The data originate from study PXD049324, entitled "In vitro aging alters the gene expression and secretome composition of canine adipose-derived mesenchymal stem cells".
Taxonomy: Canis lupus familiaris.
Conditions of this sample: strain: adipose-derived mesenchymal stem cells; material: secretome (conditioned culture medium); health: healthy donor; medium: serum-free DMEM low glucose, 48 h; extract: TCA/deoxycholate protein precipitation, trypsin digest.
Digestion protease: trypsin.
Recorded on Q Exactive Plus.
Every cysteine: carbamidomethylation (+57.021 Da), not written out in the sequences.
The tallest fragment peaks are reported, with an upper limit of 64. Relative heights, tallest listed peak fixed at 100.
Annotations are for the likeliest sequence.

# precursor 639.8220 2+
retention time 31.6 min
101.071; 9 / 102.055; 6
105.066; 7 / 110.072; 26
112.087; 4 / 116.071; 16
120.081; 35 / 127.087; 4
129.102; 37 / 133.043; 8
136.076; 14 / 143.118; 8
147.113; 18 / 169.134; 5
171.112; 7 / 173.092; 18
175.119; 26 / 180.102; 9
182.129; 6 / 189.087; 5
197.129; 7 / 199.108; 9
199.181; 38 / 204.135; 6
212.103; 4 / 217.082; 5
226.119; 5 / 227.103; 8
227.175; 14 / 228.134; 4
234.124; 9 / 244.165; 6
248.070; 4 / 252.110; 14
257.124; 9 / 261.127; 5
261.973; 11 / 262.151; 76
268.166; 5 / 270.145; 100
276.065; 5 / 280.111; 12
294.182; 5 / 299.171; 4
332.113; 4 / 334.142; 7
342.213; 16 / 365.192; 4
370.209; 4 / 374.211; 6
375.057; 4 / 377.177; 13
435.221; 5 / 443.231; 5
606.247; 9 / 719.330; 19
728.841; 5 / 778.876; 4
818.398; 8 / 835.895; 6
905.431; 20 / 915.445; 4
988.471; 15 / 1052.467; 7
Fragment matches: 175.119 (y1 +R); 262.151 (y2 +S); 377.177 (y3 +N[Deamidated]); 606.247 (y5 +ND); 719.330 (y6 +L); 818.398 (y7 +V); 905.431 (y8 +S); 1052.467 (y9 +M[Oxidation]); 227.175 (b2 +II); 374.211 (b3 +M[Oxidation]); 988.471 (y9-CH4SO); 443.231 (b4-H2O); 199.181 (a2); 334.142 (int M[Oxidation]SV); 112.087 (imm R-NH3)
Peptide: IIM[Oxidation]SVLNDN[Deamidated]SR
Match probability: 99%
Other candidates: none found
Mods: oxidation on M3 and deamidation on N9 | Theoretical neutral mass: 1277.6286 Da | Precursor mass error: +0.7 ppm | Explained intensity: 34% | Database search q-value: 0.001 | Residues the ladder does not order: N7-D8